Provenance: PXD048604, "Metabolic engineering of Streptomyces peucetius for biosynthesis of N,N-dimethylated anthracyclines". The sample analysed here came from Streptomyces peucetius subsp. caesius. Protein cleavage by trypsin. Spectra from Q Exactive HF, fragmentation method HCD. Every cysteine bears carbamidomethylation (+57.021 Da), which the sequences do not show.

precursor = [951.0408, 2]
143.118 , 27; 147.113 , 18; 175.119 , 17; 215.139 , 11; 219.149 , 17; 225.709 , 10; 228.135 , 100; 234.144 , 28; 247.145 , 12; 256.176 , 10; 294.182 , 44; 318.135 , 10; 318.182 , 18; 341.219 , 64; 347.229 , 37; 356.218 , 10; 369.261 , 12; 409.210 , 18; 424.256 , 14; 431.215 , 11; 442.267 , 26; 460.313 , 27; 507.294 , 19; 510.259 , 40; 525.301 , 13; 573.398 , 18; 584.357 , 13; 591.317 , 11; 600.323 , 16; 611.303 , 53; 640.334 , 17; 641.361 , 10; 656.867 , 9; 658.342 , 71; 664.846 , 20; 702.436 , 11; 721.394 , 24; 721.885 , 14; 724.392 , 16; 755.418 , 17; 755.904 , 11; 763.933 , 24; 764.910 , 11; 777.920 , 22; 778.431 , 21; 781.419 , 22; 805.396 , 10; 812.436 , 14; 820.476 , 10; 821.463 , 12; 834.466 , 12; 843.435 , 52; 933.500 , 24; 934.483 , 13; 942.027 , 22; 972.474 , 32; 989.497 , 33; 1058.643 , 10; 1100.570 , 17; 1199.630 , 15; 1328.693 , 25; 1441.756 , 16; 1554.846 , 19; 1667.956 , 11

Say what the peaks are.
147.113 (y1 +K), 234.144 (y2 +S), 347.229 (y3 +L), 460.313 (y4 +L), 573.398 (y5 +L), 702.436 (y6 +E), 1058.643 (y9 +EKV), 256.176 (b2 +RV), 369.261 (b3 +I), 584.357 (b6 +GSA), 641.361 (b7 +G), 843.435 (b9 +SD), 972.474 (b10 +E), 1100.570 (b11 +K), 1199.630 (b12 +V), 600.323 (b12++), 1328.693 (b13 +E), 664.846 (b13++), 1441.756 (b14 +L), 721.394 (b14++), 1554.846 (b15 +L), 777.920 (b15++), 1667.956 (b16 +L), 834.466 (b16++), 591.317 (b12-H2O++), 942.027 (p-H2O++), 356.218 (internal ELL)

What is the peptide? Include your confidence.
RVIGSAGSDEKVELLLSK (secure, 99%)

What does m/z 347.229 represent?
m/z 347.229, ion y3, the last 3 residues (LSK), charge 1+.